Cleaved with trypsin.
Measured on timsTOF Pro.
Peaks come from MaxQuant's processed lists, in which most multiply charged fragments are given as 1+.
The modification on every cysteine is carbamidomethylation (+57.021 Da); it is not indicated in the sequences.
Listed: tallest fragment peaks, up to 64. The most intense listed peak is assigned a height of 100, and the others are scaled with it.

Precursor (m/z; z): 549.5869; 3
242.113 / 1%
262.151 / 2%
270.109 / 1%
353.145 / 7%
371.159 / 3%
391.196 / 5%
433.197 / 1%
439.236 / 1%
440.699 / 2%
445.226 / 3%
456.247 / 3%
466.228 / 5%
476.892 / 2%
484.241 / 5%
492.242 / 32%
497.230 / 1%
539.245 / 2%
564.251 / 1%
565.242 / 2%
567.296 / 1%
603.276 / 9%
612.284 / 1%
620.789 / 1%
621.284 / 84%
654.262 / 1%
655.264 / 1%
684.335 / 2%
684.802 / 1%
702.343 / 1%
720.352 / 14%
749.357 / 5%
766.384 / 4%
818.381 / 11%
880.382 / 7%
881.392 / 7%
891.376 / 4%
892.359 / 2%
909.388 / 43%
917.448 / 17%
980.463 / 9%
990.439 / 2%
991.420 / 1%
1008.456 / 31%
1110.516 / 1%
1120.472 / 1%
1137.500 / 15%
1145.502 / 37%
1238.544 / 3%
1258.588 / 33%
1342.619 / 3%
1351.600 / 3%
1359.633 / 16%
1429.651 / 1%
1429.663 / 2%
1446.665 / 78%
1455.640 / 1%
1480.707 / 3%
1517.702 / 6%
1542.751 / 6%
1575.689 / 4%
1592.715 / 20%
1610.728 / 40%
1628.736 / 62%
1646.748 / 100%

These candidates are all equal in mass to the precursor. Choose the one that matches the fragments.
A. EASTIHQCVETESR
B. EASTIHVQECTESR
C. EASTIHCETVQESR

A fits best.

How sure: 0.99
Assigned peaks: {"y2": 262.151, "b3-H2O": 270.109, "b4-H2O": 371.159, "y3": 391.196, "y7++": 440.699, "b5-H2O": 484.241, "y4": 492.242, "y9-H2O++": 564.251, "y5-H2O": 603.276, "y10-H2O++": 620.789, "y5": 621.284, "y6-H2O": 702.343, "y6": 720.352, "b7-H2O": 749.357, "y7": 880.382, "y7 isotope": 881.392, "b8-H2O": 909.388, "y8-H2O": 990.439, "y8-NH3": 991.420, "b10-H2O": 1137.500, "y9": 1145.502, "b11-H2O": 1238.544, "y10": 1258.588, "y11-NH3": 1342.619, "y11": 1359.633, "y12-NH3": 1429.651, "y12": 1446.665, "y13": 1517.702, "prec": 1646.748}